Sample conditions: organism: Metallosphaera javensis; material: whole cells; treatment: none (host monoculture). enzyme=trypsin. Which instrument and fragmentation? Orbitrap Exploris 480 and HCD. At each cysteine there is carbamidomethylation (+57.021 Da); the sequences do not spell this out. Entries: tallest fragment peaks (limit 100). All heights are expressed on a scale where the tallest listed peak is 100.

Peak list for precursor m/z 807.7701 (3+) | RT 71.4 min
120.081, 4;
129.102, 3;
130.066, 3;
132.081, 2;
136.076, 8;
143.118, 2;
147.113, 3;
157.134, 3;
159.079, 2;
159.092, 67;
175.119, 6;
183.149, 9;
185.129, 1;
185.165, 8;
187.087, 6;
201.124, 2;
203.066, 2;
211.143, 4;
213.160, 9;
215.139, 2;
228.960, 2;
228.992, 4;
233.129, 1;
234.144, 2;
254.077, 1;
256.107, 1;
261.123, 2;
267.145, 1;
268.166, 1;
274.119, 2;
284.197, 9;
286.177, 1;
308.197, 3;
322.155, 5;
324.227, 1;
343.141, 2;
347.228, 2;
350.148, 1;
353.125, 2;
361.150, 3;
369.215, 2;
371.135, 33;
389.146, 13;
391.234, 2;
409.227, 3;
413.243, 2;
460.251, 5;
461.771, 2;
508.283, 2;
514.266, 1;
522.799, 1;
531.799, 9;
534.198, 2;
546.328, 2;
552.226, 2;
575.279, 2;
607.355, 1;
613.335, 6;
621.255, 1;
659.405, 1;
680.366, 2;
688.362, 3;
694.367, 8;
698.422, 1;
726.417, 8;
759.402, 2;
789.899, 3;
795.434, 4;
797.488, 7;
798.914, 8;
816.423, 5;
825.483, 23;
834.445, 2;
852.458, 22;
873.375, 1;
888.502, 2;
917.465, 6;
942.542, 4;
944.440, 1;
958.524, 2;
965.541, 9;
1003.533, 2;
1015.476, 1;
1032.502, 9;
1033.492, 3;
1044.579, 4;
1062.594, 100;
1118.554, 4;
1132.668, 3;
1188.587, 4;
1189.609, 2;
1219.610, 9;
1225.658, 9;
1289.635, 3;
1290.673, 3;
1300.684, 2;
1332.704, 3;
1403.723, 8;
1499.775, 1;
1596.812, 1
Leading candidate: RLDEVIVPPLTGVDTGAIDLGDR
Conf.: very high
Explained intensity: 19%; Bond coverage: 15 of 22; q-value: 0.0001; Observed mass: 2420.288 Da; Order not fixed by the main ion series: R1-E4, P9-L10, G12-V13, L20-D22
Fragment ions:
- 175.119: y1 +R
- 460.251: y4 +LGD
- 575.279: y5 +D
- 688.362: y6 +I
- 759.402: y7 +A
- 816.423: y8 +G
- 917.465: y9 +T
- 1032.502: y10 +D
- 1188.587: y12 +GV
- 1289.635: y13 +T
- 1499.775: y15 +PL
- 1596.812: y16 +P
- 798.914: y16++
- 514.266: b4
- 613.335: b5 +V
- 726.417: b6 +I
- 825.483: b7 +V
- 413.243: b7++
- 461.771: b8++ +P
- 1132.668: b10 +PL
- 1015.476: y10-NH3
- 789.899: y16-H2O++
- 698.422: a6
- 797.488: a7